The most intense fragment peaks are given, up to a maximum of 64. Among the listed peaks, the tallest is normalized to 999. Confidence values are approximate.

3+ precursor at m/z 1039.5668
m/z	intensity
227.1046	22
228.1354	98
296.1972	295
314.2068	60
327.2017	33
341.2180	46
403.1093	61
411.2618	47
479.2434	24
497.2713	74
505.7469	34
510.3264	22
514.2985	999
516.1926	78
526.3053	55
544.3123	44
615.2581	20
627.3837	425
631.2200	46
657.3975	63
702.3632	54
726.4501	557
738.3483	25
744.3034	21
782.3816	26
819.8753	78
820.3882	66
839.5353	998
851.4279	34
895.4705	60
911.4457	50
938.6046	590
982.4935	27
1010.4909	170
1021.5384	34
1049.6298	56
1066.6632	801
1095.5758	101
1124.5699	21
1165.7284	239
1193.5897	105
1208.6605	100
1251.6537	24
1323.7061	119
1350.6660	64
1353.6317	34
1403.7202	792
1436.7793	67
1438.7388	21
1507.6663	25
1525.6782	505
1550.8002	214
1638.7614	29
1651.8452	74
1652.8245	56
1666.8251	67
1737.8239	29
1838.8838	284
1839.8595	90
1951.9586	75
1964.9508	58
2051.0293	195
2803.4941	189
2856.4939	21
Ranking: {"ISIPEAERQALDIDDGDLVQVIVIPIER": "very high"}
Mods: none | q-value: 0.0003 | Neutral mass: 3115.679 Da
Fragment assignments:
227.1046	22	internal-PE
228.1354	98	internal-VQ
296.1972	295	b3-H2O
314.2068	60	b3
327.2017	33	internal-VQV
341.2180	46	internal-LVQ
403.1093	61	internal-DDGD
411.2618	47	b4
479.2434	24	?
497.2713	74	y4-NH3
505.7469	34	?
510.3264	22	?
514.2985	999	y4
516.1926	78	?
526.3053	55	?
544.3123	44	?
615.2581	20	?
627.3837	425	y5
631.2200	46	?
657.3975	63	?
702.3632	54	?
726.4501	557	y6
738.3483	25	?
744.3034	21	?
782.3816	26	?
819.8753	78	?
820.3882	66	?
839.5353	998	y7
851.4279	34	?
895.4705	60	?
911.4457	50	?
938.6046	590	y8
982.4935	27	?
1010.4909	170	?
1021.5384	34	?
1049.6298	56	y9-NH3
1066.6632	801	y9
1095.5758	101	b10
1124.5699	21	?
1165.7284	239	y10
1193.5897	105	?
1208.6605	100	b11
1251.6537	24	?
1323.7061	119	b12
1350.6660	64	?
1353.6317	34	?
1403.7202	792	?
1436.7793	67	b13
1438.7388	21	?
1507.6663	25	?
1525.6782	505	?
1550.8002	214	?
1638.7614	29	?
1651.8452	74	?
1652.8245	56	?
1666.8251	67	b15
1737.8239	29	?
1838.8838	284	b17
1839.8595	90	?
1951.9586	75	b18
1964.9508	58	?
2051.0293	195	b19
2803.4941	189	y25
2856.4939	21	?

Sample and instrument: The sample was obtained from Nitrososphaera viennensis EN76. Sample details: strain: EN76; material: cells; treatment: copper limitation (TETA chelator); time: 13 days; extract: TRIzol protein extract. The peptides result from digestion with trypsin. Data were collected on Q Exactive Plus. Multiply charged fragments may be listed at their singly charged m/z, since the data were charge-deconvoluted.